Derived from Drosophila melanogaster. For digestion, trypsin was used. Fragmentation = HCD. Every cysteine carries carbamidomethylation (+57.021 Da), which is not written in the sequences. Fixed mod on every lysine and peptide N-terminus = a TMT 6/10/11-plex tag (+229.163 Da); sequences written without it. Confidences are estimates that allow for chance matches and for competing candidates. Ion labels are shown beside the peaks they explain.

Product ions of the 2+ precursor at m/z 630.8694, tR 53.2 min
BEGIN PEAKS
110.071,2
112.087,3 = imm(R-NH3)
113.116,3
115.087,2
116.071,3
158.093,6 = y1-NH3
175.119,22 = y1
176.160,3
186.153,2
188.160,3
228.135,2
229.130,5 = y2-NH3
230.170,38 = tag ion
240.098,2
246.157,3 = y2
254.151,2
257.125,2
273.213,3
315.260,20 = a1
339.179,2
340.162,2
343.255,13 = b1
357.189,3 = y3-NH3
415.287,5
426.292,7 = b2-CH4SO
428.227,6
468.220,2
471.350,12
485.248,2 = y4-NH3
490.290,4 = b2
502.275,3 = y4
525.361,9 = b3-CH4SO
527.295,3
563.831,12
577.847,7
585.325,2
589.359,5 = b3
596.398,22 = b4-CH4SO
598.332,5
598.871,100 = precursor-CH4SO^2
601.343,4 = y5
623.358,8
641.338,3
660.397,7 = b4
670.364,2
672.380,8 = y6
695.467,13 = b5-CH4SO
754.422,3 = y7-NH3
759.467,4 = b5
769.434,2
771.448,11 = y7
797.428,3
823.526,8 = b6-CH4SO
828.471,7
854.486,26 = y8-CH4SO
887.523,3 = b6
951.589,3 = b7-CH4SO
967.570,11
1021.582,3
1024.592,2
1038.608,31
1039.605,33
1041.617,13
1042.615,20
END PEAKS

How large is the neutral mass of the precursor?
It is 1259.724 Da, since (m/z − 1.00728) × 2 gives that value.

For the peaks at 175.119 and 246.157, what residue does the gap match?
Spacing 71.038 -> alanine (A), residue mass 71.037.

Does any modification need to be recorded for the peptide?
Yes, it bears oxidation on M2.

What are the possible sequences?
LM(+15.99)VAVQQAR
ID confidence: secure, 99%